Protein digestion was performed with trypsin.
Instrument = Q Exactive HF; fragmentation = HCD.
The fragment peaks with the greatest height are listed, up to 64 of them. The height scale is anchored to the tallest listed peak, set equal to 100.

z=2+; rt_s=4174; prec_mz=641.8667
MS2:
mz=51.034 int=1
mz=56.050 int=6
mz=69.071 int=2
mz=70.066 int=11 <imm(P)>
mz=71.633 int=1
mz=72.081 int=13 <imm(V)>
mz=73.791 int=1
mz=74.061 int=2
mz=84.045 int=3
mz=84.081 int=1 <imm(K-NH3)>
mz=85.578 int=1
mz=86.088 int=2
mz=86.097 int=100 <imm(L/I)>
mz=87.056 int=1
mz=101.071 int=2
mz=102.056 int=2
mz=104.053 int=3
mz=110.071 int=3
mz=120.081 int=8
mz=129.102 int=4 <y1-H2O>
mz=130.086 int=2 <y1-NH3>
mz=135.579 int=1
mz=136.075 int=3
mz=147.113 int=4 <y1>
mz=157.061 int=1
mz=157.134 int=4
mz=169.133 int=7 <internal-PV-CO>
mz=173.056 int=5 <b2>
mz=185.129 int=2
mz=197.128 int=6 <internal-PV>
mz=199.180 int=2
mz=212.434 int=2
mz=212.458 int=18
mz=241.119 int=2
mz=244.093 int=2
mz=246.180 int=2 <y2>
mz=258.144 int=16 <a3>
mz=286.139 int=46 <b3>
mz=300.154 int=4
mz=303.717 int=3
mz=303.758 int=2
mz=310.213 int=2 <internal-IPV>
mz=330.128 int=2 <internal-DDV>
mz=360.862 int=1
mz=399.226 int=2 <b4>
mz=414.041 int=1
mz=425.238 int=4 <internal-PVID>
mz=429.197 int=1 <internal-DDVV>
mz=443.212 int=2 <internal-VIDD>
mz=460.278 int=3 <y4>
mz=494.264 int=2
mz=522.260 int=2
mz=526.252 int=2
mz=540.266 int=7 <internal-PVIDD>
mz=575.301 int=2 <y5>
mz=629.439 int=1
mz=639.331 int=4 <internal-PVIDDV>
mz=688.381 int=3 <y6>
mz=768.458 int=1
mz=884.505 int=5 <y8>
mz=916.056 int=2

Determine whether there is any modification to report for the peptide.
No modification to report.

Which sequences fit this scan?
DGLIPVIDDVVK
ID confidence: 0.99
Close rivals: -

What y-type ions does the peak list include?
y1, y2, y4, y5, y6 and y8.

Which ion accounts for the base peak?
m/z 86.097 is imm(L/I): the immonium ion of leucine or isoleucine.

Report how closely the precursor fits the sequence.
The m/z calculates to 641.8663, so the error is +0.6 ppm.